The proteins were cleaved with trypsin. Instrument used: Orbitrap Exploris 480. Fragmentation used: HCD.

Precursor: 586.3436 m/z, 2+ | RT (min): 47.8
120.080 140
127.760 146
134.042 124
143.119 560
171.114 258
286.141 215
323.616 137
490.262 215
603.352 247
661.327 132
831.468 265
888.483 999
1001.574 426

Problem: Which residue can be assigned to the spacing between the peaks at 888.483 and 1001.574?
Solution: The match is leucine or isoleucine (L/I): gap 113.091, residue mass 113.084.

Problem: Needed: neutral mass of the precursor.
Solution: It is 1170.673 Da, since (m/z − 1.00728) × 2 gives that value.

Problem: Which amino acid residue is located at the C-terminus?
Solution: R (arginine).

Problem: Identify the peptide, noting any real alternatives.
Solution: GILGDLLDLSR 0.99

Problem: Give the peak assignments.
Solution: 490.26 y4, 603.35 y5, 831.47 y7, 888.48 y8, 1001.57 y9, 171.11 b2, 143.12 a2, 286.14 int(LGD)